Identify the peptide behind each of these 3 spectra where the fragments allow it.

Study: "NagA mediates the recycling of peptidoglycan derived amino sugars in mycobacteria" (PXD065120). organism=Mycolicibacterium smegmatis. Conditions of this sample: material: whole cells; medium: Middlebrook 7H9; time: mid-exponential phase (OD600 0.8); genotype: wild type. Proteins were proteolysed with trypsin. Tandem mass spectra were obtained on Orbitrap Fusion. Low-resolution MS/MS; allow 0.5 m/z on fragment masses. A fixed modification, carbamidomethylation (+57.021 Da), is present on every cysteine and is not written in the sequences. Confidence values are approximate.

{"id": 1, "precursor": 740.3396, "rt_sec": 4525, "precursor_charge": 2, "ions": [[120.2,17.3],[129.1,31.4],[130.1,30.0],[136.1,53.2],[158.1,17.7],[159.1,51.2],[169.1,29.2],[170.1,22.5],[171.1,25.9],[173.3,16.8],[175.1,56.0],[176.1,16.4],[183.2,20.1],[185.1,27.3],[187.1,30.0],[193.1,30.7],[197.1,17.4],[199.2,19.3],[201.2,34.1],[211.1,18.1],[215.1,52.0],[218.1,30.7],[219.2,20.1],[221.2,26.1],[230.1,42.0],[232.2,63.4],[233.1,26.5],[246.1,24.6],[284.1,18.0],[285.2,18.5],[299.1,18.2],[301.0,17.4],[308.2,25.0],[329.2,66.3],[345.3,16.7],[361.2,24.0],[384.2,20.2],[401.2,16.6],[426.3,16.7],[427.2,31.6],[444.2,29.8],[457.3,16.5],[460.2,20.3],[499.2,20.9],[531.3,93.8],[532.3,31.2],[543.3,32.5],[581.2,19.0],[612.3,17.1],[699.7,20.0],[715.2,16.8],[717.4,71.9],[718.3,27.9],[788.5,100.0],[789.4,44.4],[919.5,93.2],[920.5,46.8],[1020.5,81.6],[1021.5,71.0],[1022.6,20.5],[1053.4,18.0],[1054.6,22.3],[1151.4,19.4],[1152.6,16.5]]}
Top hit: VDNMTMAWGLEGR
Probability correct: 99%
Modifications: none | Precursor mass error: +0.0 ppm | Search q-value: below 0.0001 | Order not shown by the fragments: V1-D2, G9-L10
Matched peaks: 158.1 [y1-17], 159.1 [imm W], 175.1 [y1], 187.1 [a2], 197.1 [b2-18], 215.1 [b2], 232.2 [y2], 329.2 [b3], 361.2 [y3], 457.3 [y4-17], 460.2 [b4], 531.3 [y5], 532.3 [y5 iso1], 717.4 [y6], 718.3 [y6 iso1], 788.5 [y7], 789.4 [y7 iso1], 919.5 [y8], 920.5 [y8 iso1], 1020.5 [y9], 1151.4 [y10], 1152.6 [y10 iso1]

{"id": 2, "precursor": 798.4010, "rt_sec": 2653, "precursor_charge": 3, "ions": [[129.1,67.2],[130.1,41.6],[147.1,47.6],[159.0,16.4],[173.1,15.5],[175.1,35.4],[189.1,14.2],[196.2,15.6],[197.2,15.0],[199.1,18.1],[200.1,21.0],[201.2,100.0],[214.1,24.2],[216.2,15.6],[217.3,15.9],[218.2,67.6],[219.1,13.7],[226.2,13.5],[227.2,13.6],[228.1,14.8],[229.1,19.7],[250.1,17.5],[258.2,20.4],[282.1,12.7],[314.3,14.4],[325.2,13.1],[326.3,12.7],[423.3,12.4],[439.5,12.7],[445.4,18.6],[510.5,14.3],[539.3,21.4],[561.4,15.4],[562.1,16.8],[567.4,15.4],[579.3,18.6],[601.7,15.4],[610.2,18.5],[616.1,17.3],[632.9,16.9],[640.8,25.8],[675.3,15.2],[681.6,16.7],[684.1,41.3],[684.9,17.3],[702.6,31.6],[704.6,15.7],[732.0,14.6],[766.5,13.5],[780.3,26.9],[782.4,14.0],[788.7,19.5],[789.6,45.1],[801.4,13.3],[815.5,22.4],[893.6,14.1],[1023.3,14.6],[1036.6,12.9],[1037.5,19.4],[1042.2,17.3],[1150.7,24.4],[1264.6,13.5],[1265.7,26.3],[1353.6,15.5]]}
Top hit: AELSGHGYRFFSHSDTEVLIK
Probability correct: 99%
Modifications: none | Precursor mass error: +0.0 ppm | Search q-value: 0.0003 | Order not shown by the fragments: A1-E2, S4-Y8, R9-F11, S12-D15, T16-I20
Matched peaks: 129.1 [y1-18], 147.1 [y1], 173.1 [a2], 201.2 [b2], 314.3 [b3], 567.4 [a6], 702.6 [y6], 732.0 [y19^3+], 815.5 [b8], 1265.7 [b11]

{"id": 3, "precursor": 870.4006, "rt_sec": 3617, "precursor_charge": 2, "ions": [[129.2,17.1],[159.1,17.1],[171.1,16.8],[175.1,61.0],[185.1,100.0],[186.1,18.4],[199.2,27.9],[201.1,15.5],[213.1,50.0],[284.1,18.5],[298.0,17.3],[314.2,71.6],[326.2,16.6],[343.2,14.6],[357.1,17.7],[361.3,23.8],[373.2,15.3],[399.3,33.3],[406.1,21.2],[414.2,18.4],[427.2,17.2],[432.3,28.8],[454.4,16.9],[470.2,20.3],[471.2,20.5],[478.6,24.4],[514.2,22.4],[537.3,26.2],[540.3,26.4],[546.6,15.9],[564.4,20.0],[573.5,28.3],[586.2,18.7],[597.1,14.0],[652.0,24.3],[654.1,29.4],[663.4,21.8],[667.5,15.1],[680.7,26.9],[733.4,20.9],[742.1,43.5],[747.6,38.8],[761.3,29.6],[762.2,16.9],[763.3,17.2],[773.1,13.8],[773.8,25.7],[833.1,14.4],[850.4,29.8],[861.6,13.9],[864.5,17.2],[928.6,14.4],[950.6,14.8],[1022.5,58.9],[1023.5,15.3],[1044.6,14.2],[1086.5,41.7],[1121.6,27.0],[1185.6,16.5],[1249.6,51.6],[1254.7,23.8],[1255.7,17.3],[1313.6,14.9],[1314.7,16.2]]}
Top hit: TPDIGAVSAMAETM[Oxidation]SSR
Probability correct: 70%
Competing matches: TPDIGAVSAM[Oxidation]AETMSSR 30%
The fragments leave the site open.
Matched peaks for the leading candidate: 171.1 [a2], 175.1 [y1], 199.2 [b2], 314.2 [b3], 399.3 [a4], 427.2 [b4], 537.3 [b6-18], 861.6 [precursor-18^2+], 1086.5 [y10], 1185.6 [y11], 1313.6 [y13]